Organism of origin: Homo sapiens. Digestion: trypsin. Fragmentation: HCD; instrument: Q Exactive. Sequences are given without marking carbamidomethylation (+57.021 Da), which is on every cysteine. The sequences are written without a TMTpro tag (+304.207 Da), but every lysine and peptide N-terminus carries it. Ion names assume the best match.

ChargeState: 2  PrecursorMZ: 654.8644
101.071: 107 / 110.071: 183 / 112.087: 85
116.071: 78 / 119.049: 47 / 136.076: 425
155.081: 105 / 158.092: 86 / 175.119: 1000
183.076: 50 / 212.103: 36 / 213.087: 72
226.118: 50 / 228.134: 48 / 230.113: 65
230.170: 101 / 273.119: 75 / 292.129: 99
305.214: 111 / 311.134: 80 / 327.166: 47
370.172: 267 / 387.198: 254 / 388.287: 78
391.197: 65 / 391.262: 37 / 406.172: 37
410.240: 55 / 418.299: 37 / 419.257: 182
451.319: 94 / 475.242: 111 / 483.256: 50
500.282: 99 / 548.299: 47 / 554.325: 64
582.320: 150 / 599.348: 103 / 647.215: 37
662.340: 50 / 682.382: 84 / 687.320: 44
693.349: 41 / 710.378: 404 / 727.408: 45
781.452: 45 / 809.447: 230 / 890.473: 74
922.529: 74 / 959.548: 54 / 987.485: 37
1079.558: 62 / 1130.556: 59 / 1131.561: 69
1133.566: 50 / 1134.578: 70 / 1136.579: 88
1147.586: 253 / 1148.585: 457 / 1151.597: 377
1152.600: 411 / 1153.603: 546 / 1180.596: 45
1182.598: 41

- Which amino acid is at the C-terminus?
  Arginine, symbol R.

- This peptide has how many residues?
  Length: 8 residues.

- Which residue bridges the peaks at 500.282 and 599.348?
  The gap is 99.066, which matches valine (V), residue mass 99.068.

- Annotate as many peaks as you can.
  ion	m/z
y1	175.12
y3	387.20
y4	500.28
y5	599.35
y6	727.41
y7	890.47
b1	419.26
b2	582.32
b3	710.38
b4	809.45
b5	922.53
y1-NH3	158.09
y2-NH3	273.12
y3-NH3	370.17
y4-NH3	483.26
b3-NH3	693.35
a1	391.26
a2	554.33
a3	682.38
a4	781.45
internal PD	213.09
internal QV	228.13
internal YQ	292.13
internal YQV	391.20
immonium Q	101.07
immonium R-NH3	112.09
immonium Y	136.08
whole tag	305.21

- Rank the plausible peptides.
  1. NYQVLPDR, 0.99

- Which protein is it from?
  tRNA (adenine(58)-N(1))-methyltransferase non-catalytic subunit TRM6 (TRMT6, Q9UJA5), residues 432 to 439.

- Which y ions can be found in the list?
  y1, y3, y4, y5, y6 and y7.